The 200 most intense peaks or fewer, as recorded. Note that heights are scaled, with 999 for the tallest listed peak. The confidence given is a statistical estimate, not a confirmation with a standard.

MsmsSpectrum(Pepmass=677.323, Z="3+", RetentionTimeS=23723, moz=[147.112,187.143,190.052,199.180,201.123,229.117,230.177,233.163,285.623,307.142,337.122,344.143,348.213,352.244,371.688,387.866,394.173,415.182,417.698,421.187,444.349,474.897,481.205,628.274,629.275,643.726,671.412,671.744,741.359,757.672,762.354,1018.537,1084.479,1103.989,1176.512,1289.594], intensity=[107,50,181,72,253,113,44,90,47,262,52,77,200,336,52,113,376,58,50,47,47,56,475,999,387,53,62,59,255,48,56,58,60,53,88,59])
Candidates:
#1 GSGFQGDIALDDLLFSSC[Carbamidomethyl]K: 99%
Molecular formula: C88H136N22O31S; Calculated monoisotopic mass: 2028.9463 Da; Explained intensity: 65%; Bond coverage: 7 of 18
Ions assigned:
mz,ion
628.274,y5
481.205,y4
629.275,y5 isotope
394.173,y3
307.142,y2
741.359,y6
201.123,internal DI-CO
229.117,internal DI
147.112,y1
1176.512,b12
344.143,internal LDD
1289.594,b13
415.182,internal ALDD

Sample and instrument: The biological source of the sample is Trichoplax sp. H2. Sample details: material: whole animals. Enzyme used for proteolysis: trypsin. Tandem mass spectra were obtained on Q Exactive by means of HCD fragmentation.